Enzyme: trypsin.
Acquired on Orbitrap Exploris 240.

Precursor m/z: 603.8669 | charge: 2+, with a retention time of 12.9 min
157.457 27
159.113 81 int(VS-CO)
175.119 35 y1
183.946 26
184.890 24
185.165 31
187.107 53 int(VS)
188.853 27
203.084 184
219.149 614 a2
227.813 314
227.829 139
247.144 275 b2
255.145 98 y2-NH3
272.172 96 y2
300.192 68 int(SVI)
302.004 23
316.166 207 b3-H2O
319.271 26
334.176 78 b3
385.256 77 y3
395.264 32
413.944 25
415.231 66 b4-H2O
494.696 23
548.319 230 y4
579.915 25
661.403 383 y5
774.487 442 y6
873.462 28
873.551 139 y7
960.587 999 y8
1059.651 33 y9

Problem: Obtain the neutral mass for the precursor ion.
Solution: 1205.719 Da, where the mass equals 2 times (m/z − 1.00728).

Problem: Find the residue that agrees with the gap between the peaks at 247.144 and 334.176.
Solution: Gap 87.032: serine (S), residue mass 87.032.

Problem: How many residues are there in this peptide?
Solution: 10 amino acid residues.

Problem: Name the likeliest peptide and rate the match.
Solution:
- FVSVILYLPR (99%)

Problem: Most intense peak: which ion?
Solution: Ion: y8. m/z: 960.587. Corresponds to the last 8 residues (SVILYLPR), charge 1+.

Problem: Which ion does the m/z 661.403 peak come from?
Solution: mz=661.403; ion=y5; description=the last 5 residues (LYLPR), charge 1+